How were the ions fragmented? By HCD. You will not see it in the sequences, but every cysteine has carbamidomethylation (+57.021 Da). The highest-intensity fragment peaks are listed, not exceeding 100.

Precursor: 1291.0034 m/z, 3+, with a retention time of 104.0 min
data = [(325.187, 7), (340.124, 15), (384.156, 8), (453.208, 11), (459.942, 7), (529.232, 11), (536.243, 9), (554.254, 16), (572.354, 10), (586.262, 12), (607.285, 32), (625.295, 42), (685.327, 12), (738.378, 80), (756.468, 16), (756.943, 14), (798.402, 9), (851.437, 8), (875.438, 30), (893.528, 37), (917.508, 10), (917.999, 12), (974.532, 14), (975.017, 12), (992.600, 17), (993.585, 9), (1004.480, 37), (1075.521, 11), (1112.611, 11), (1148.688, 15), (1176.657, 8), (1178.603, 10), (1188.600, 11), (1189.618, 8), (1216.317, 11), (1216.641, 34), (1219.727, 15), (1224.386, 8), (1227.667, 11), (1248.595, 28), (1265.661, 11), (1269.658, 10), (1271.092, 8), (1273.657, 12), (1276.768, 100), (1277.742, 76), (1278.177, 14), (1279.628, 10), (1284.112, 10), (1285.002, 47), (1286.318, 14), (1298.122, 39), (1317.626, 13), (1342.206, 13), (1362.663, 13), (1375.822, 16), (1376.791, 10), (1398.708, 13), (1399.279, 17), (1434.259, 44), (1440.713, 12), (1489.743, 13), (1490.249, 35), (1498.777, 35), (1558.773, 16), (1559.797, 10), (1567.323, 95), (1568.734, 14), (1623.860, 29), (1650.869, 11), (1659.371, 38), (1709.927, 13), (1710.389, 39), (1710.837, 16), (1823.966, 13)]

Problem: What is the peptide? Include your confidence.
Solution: SHN[+0.9840]LTAIHEALETTQYLNSFSHVGAGVVHAINAIVR (prob. 0.99)

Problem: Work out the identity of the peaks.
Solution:
m/z 340.124: b3
m/z 453.208: b4
m/z 536.243: b5-H2O
m/z 554.254: b5
m/z 572.354: y5
m/z 607.285: b6-H2O
m/z 625.295: b6
m/z 738.378: b7
m/z 756.468: y7
m/z 756.943: y15++
m/z 875.438: b8
m/z 893.528: y8
m/z 917.508: y18++
m/z 974.532: y19++
m/z 992.600: y9
m/z 1004.480: b9
m/z 1075.521: b10
m/z 1112.611: y21++
m/z 1148.688: y11
m/z 1188.600: b11
m/z 1219.727: y12
m/z 1248.595: b22++
m/z 1276.768: y13
m/z 1285.002: precursor-H2O+++
m/z 1298.122: b23++
m/z 1317.626: b12
m/z 1342.206: y25++
m/z 1375.822: y14
m/z 1434.259: y27++
m/z 1489.743: b28++
m/z 1490.249: y28-NH3++
m/z 1498.777: y28++
m/z 1558.773: y29-NH3++
m/z 1567.323: y29++
m/z 1623.860: y30++
m/z 1650.869: y31-NH3++
m/z 1659.371: y31++
m/z 1709.927: y32++
m/z 1823.966: y34++

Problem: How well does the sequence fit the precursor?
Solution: Compared with the calculated m/z (1291.0010), the error amounts to +1.8 ppm.

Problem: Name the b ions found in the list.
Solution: b3, b4, b5, b6, b7, b8, b9, b10, b11, b12, b22, b23 and b28.

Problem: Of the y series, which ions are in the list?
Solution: y5, y7, y8, y9, y11, y12, y13, y14, y15, y18, y19, y21, y25, y27, y28, y29, y30, y31, y32 and y34.